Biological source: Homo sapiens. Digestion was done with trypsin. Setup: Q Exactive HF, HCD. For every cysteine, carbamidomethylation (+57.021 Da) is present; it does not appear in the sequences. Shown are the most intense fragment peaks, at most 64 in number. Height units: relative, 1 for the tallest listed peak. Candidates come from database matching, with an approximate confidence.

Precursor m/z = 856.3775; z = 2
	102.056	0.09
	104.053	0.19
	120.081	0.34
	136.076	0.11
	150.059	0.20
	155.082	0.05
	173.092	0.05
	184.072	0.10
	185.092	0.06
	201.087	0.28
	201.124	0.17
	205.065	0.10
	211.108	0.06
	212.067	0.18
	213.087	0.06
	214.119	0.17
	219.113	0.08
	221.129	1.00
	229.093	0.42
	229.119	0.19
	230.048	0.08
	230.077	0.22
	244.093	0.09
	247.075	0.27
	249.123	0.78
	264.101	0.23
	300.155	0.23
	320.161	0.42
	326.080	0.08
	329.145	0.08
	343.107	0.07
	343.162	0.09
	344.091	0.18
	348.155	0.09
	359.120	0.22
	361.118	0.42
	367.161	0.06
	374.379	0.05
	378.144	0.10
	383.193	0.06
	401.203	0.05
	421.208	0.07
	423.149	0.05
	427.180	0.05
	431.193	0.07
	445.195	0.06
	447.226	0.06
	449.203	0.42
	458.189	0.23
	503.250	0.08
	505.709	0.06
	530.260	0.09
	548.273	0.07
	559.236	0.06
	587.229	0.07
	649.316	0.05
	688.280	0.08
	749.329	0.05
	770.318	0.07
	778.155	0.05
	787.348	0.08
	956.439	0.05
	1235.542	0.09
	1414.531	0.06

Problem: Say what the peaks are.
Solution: [(221.13, "a2"), (249.12, "b2"), (449.20, "b4"), (361.12, "y3-17"), (229.09, "int. NN"), (320.16, "b3"), (120.08, "imm. F"), (201.09, "int. AE"), (247.08, "y2-17"), (300.16, "int. AEV"), (264.10, "y2"), (458.19, "int. DLDN"), (359.12, "int. DNE"), (230.08, "int. DN"), (150.06, "y1"), (229.12, "int. EV"), (104.05, "imm. M"), (214.12, "int. VN"), (201.12, "int. VT"), (378.14, "y3"), (244.09, "int. NE"), (343.16, "int. LDN"), (348.16, "int. FAE"), (102.06, "imm. E"), (1235.54, "b11"), (530.26, "b5-18"), (219.11, "int. FA"), (431.19, "b4-18"), (421.21, "a4"), (548.27, "b5"), (447.23, "int. FAEV"), (445.20, "int. EVTD"), (211.11, "int. EV-18"), (173.09, "int. AE-28"), (401.20, "int. AEVT"), (649.32, "b6")]

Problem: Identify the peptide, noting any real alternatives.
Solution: TFAEVTDLDNEVNNM
Confidence in the match: 0.99